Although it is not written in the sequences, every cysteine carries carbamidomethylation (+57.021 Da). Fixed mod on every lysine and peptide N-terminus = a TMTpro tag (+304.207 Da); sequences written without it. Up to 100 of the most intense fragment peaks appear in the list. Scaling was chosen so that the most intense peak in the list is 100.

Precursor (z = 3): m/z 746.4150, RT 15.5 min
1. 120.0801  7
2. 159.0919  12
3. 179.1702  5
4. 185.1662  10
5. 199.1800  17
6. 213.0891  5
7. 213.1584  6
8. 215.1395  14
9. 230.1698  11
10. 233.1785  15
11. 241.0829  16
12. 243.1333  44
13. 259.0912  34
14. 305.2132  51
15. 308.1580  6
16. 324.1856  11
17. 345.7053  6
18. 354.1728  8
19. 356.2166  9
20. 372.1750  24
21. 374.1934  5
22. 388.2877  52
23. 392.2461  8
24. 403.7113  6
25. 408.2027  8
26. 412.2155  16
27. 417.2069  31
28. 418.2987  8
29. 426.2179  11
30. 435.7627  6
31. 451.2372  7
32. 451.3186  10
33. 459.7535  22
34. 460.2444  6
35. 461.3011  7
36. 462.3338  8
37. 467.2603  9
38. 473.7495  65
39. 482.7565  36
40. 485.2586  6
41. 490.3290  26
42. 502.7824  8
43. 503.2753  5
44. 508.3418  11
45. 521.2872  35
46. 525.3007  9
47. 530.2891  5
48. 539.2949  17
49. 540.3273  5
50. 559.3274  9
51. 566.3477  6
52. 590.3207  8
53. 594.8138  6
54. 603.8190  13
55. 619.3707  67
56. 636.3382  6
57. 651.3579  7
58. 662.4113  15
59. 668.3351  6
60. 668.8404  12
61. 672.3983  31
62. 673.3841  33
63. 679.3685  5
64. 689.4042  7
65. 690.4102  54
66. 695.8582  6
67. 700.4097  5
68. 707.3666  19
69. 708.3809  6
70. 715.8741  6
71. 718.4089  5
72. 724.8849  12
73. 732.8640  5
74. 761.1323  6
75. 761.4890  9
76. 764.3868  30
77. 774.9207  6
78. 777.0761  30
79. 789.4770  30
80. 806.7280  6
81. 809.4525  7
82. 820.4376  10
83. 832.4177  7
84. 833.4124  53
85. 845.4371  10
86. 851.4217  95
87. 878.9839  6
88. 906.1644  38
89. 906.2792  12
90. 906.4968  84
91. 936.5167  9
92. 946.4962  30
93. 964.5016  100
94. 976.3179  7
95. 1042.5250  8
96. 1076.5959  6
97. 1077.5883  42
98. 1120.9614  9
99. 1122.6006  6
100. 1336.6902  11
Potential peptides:
1. SEWGSLLEELVAE(-18.01)GK (probable)
Mods: dehydration on E13
Chemical formula: C89[13C]14H163N19[15N]4O31
Calculated monoisotopic mass: 2236.2236 Da
Error: -0.2 ppm
Explained intensity: 45%
Cleavages seen: 12 of 14
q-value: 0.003
Organism: Homo sapiens
Precursor neutral mass: 2236.223 Da
Peak identities: 159.0919: immonium W | 305.2132: tag ion | 345.7053: y4++ | 356.2166: internal LLE | 372.1750: internal LEE | 392.2461: b1 | 451.3186: y1 | 485.2586: internal LLEE | 490.3290: y2-H2O | 503.2753: b2-H2O | 508.3418: y2 | 521.2872: b2 | 619.3707: y3 | 672.3983: y4-H2O | 673.3841: y4-NH3 | 679.3685: a3 | 690.4102: y4 | 707.3666: b3 | 764.3868: b4 | 789.4770: y5 | 833.4124: b5-H2O | 851.4217: b5 | 946.4962: b6-H2O | 964.5016: b6 | 1077.5883: b7

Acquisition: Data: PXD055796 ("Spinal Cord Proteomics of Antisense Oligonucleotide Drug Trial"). Species sampled: Homo sapiens. Sample details: run type: fraction series; material: spinal cord tissue; extract: high-pH reversed-phase peptide fraction; fraction: 87. For digestion, trypsin was used. Spectra from Orbitrap Astral, fragmentation method HCD.